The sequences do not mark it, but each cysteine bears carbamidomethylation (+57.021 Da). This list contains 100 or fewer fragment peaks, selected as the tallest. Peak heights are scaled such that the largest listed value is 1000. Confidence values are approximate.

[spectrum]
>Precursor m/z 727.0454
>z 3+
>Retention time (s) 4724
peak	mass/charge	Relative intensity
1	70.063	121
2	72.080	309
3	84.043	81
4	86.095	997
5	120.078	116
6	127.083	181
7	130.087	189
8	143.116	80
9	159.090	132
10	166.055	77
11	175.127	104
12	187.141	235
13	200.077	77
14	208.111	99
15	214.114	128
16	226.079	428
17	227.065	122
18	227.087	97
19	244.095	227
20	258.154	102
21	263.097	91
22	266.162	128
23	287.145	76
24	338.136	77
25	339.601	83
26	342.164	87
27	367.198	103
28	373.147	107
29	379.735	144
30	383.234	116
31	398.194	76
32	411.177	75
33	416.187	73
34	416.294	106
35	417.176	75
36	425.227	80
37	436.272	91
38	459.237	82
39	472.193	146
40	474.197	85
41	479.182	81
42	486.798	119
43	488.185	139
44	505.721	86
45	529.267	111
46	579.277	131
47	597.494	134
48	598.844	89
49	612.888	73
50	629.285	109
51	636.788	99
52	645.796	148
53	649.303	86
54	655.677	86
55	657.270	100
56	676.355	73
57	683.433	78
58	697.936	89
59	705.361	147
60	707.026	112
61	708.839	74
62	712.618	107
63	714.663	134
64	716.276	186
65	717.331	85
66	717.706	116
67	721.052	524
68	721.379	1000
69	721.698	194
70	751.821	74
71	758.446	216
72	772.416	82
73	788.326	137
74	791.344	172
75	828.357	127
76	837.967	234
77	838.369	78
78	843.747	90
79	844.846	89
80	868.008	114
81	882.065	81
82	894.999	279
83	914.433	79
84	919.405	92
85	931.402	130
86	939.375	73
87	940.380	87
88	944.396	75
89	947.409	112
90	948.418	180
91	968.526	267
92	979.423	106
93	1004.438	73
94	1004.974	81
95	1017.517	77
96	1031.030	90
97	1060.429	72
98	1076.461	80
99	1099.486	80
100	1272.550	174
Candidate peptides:
* ENFDFRPGMITINLDLKR | highly likely, 90%
Formula: C97H155N27O28S | Calculated monoisotopic mass: 2178.1256 Da | Mass error: -5.1 ppm | Bonds covered: 7 of 17 | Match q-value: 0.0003 | Precursor neutral mass: 2178.114 Da
Annotation: 70.06 (imm(P)); 84.04 (imm(E-H2O)); 86.10 (imm(L/I)); 226.08 (b2-H2O); 227.07 (b2-NH3); 244.10 (b2); 266.16 (y4²⁺); 373.15 (b3-H2O); 379.74 (y6²⁺); 416.29 (y3); 436.27 (y7²⁺); 486.80 (y8²⁺); 488.19 (b4-H2O); 645.80 (b11-H2O²⁺); 721.05 (precursor-H2O³⁺); 721.38 (precursor-NH3³⁺); 758.45 (y6); 791.34 (b6-H2O); 895.00 (y15²⁺); 968.53 (y16²⁺); 1076.46 (b9-H2O)

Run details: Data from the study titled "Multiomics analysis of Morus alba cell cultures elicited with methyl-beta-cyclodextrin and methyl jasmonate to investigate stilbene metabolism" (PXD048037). This one is from Morus alba. Recorded for this sample: material: suspension culture cells; extract: total protein, phenol extraction, tryptic digest. The protease used was trypsin. Peptides were fragmented with CID and the spectra were recorded on 6550 iFunnel Q-TOF LC/MS.